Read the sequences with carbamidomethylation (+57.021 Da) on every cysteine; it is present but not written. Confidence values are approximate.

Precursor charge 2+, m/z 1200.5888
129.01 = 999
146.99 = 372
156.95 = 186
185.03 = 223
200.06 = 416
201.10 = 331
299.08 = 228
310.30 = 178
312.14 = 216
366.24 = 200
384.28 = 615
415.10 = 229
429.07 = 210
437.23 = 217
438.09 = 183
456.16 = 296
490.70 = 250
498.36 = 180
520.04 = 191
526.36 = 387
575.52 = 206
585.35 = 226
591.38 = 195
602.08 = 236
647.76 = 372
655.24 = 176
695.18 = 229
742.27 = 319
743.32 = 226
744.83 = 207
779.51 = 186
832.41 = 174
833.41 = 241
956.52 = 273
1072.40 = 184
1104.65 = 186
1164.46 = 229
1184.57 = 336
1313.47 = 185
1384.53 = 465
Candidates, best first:
1. LAKAAFDDAIAELDTLSEESYK: 0.99
Mods: none | Formula: C106H166N24O39 | Calculated mass: 2399.1744 Da | Backbone bonds with an ion: 13 of 21 | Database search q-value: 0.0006 | Protein: 14-3-3 protein epsilon (Ywhae, P62260) | Order taken from the database: L1-A2, K3-A4, A5-F6, A9-I10, L13-D14, T15-L16, E19-S20
Assignments: 129.01 (y1-H2O), 146.99 (y1), 156.95 (a2), 185.03 (b2), 310.30 (y2), 366.24 (b4-H2O), 384.28 (b4), 437.23 (b5-H2O), 526.36 (y4), 585.35 (b6-NH3), 602.08 (b6), 655.24 (y5), 742.27 (y6), 832.41 (b8), 833.41 (y15-H2O++), 956.52 (y8), 1184.57 (y10), 1313.47 (y11), 1384.53 (y12)

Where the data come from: Sample species: Rattus norvegicus. Sample details: material: cortical neuron lysate; time: 7 days in vitro; extract: GST-14-3-3 epsilon pull-down. Digested with trypsin. These spectra were measured on Orbitrap Fusion. Fragment tolerance: 0.5 m/z.